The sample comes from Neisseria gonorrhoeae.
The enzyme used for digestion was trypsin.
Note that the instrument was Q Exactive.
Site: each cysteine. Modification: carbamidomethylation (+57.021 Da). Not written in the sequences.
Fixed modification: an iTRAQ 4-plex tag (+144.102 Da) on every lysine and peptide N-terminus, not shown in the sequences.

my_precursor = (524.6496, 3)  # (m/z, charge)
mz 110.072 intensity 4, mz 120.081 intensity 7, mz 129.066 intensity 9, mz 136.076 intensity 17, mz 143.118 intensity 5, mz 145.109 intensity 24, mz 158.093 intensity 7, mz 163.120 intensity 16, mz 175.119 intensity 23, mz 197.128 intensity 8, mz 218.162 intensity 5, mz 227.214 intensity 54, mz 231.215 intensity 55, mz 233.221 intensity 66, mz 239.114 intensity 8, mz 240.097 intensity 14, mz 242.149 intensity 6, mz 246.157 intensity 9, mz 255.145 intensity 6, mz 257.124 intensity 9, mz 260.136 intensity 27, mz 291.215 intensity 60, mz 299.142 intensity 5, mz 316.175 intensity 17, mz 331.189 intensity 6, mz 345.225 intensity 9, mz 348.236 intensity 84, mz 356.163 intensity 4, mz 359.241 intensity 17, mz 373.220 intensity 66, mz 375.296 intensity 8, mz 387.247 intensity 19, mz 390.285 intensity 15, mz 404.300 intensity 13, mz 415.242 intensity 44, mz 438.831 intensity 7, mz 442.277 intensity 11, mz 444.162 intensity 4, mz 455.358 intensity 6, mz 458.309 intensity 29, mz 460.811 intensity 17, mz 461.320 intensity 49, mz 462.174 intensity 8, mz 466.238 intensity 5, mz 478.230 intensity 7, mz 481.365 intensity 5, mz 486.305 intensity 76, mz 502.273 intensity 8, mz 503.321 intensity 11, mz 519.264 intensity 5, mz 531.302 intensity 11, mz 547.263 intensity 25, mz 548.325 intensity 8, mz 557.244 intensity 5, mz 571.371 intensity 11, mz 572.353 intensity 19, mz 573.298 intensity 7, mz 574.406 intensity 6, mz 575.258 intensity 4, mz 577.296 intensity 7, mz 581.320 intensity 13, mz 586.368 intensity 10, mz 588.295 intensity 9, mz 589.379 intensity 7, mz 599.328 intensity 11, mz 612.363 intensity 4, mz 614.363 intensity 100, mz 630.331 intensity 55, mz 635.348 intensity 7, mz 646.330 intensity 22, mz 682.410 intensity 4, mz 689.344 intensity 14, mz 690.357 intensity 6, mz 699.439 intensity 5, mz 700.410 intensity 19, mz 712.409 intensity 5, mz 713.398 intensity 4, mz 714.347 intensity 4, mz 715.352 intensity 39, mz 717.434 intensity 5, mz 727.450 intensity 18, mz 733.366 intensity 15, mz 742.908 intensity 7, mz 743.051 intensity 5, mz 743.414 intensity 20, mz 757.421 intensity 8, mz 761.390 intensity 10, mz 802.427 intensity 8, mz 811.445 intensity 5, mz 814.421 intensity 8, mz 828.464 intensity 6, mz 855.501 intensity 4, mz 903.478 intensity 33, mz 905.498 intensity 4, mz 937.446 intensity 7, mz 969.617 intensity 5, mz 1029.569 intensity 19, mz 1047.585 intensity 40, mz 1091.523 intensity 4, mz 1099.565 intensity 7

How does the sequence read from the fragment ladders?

The neutral mass calculated from the precursor m/z 524.6496 and charge 3+ is 1570.927 Da.

y-ion ladder, read starting at the C-terminus, from H2O plus a proton (19.018):
y1 291.215: +272.197 = K(+144.10)
y2 348.236: +57.021 = G
y3 461.320: +113.084 = L/I
y4 589.379: +128.059 = Q
y5 717.434: +128.055 = Q
MH+ minus the last y ion: 854.50 = unidentified residues

b ladder (N-terminus first), start = proton (1.007):
b1 260.136: +259.129 = D with the terminal +144.10
b2 373.220: +113.084 = L/I
b3 486.305: +113.085 = L/I
b4 614.363: +128.058 = Q
b5 727.450: +113.087 = L/I
b6 855.501: +128.051 = Q

The matching peptide is DLIQIQQQLGK; 1570.929 Da is its calculated mass. The steps do not tell L from I, so the letters chosen there are not shown by the ladders.

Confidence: 0.99
Identified fragments: 291.22 (y1+); 348.24 (y2+); 461.32 (y3+); 589.38 (y4+); 717.43 (y5+); 260.14 (b1+); 373.22 (b2+); 486.31 (b3+); 614.36 (b4+); 727.45 (b5+); 855.50 (b6+); 571.37 (y4-H2O+); 572.35 (y4-NH3+); 700.41 (y5-NH3+); 828.46 (y6-NH3+); 345.23 (a2+); 458.31 (a3+); 586.37 (a4+); 145.11 (tag ion)
Probable co-eluting peptide: WSEVSVLGAQQAR (3+), giving 175.12 (y1+); 246.16 (y2+); 502.27 (y4+); 547.26 (b3+); 630.33 (y6+); 646.33 (b4+); 733.37 (b5+); 743.41 (y7+)